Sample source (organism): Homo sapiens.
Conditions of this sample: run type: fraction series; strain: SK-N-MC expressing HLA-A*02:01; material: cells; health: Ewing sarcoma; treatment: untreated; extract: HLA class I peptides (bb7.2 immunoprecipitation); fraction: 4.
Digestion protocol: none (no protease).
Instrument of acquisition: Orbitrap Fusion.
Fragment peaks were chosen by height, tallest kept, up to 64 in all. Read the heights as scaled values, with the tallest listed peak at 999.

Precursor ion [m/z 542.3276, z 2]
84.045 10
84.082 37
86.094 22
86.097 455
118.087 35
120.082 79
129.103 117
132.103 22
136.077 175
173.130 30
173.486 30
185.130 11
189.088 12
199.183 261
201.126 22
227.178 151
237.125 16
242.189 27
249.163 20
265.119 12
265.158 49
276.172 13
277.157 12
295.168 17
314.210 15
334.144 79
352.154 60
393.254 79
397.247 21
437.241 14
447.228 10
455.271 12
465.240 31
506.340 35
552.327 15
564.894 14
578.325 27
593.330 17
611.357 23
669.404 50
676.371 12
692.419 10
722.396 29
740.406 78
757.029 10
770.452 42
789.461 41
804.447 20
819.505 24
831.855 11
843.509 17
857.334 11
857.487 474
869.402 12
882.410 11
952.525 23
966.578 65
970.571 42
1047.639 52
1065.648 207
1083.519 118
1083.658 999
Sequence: LLSTYIKFV
Confidence in the match: 99%
Molecular formula: C54H86N10O13 | Calculated mass: 1082.6376 Da | Precursor error: +2.8 ppm | Intensity explained: 78% | Protein: AP-2 complex subunit alpha-2 (AP2A2, O94973) | Location: 540-548 | Taxon: Homo sapiens | Neutral mass: 1082.641 Da | Residues whose order the peaks leave open: none
Interpreted peaks:
118.087 → y1
265.158 → y2
393.254 → y3
506.340 → y4
669.404 → y5
770.452 → y6
857.487 → y7
970.571 → y8
227.178 → b2
314.210 → b3
578.325 → b5
819.505 → b7
966.578 → b8
397.247 → b4-H2O
199.183 → a2
1083.658 → prec
173.130 → internal LS-CO
189.088 → internal ST
201.126 → internal LS
237.125 → internal TY-CO
242.189 → internal IK
249.163 → internal YI-CO
265.119 → internal TY
276.172 → internal KF
277.157 → internal YI
334.144 → internal STY-H2O
352.154 → internal STY
465.240 → internal LSTY
552.327 → internal YIKF
84.082 → immonium K-NH3
86.097 → immonium L/I
120.082 → immonium F
136.077 → immonium Y